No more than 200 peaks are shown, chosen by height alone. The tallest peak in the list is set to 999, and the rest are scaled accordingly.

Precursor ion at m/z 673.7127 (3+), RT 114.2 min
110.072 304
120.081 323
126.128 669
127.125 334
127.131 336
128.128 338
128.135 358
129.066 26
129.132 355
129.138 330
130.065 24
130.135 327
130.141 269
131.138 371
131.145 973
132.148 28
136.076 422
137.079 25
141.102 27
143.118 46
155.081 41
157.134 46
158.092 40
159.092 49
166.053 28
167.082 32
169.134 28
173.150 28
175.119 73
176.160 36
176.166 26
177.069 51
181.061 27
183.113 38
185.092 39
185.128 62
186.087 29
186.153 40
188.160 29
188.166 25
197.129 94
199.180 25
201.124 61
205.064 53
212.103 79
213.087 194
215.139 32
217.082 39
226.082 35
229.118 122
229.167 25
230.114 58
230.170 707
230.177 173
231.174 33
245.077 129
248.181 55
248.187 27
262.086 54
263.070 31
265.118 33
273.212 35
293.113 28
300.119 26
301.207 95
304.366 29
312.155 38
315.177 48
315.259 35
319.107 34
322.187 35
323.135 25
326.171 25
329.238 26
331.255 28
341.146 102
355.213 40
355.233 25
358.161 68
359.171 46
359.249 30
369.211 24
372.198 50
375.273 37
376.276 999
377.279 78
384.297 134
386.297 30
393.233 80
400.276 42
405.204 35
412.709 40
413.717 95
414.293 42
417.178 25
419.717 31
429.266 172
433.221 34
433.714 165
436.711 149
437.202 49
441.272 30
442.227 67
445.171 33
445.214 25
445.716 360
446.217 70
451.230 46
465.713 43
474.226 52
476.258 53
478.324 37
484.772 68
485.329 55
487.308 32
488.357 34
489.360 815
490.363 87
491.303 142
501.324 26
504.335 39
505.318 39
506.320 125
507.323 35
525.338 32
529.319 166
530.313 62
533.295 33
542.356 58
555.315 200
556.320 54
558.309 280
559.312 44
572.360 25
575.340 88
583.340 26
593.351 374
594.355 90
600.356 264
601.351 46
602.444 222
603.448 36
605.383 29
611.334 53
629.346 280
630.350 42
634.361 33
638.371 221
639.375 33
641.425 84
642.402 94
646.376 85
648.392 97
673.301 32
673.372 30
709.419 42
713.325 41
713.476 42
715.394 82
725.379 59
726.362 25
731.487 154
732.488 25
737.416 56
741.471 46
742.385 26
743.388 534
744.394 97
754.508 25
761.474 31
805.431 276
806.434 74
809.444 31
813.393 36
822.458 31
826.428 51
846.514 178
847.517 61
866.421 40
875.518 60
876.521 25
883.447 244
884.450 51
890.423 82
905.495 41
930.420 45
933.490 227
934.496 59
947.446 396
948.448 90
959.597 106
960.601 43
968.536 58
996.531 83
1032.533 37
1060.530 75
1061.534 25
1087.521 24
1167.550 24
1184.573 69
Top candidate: [+229.1629]-AQEANM[+15.9949]GLLDEILK[+229.1629]
Confidence: 99%
PTMs: a TMT 6/10/11-plex tag on the N-terminus, oxidation on M6 and a TMT 6/10/11-plex tag on K14; Formula: C82[13C]8H153N19[15N]2O28S; Backbone bonds with an ion: 13 of 13; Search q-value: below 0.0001; Protein: Alpha-aminoadipic semialdehyde synthase, mitochondrial (AASS, Q9UDR5); Protein positions: 115-128; Neutral mass: 2018.116 Da; Residues the ladder does not order: none
Explained peaks: 376.276 y1; 489.360 y2; 602.444 y3; 731.487 y4; 846.514 y5; 959.597 y6; 301.207 b1; 429.266 b2; 558.309 b3; 629.346 b4; 743.388 b5; 890.423 b6; 947.446 b7; 1060.530 b8; 359.249 y1-NH3; 713.476 y4-H2O; 611.334 b4-H2O; 725.379 b5-H2O; 726.362 b5-NH3; 826.428 b6-CH4SO; 883.447 b7-CH4SO; 930.420 b7-NH3; 996.531 b8-CH4SO; 273.212 a1; 530.313 a3; 601.351 a4; 715.394 a5; 1032.533 a8; 319.107 internal NM[+15.9949]G; 358.161 internal LDE; 230.170 cleaved tag; 126.128 reporter; 127.125 reporter; 127.131 reporter; 128.128 reporter; 128.135 reporter; 129.132 reporter; 129.138 reporter; 130.135 reporter; 130.141 reporter; 131.138 reporter; 131.145 reporter; 132.148 reporter 13C; 231.174 cleaved tag 13C; 377.279 y1 13C; 490.363 y2 13C; 559.312 b3 13C; 603.448 y3 13C; 630.350 b4 13C; 732.488 y4 13C; 744.394 b5 13C; 847.517 y5 13C; 884.450 b7-CH4SO 13C; 948.448 b7 13C; 960.601 y6 13C; 1061.534 b8 13C
Probable co-eluting peptide: [+229.1629]-VAEAHVPNFIFDEFR, 3+, precursor 674.02. Ions: 175.119 y1; 322.187 y2; 400.276 b2; 451.230 y3; 529.319 b3; 600.356 b4; 713.325 y5; 737.416 b5; 1087.521 y8; 1184.573 y9

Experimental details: The sample derives from Homo sapiens. Cleavage enzyme: trypsin. Spectra were acquired by HCD fragmentation; the instrument was Q Exactive HF.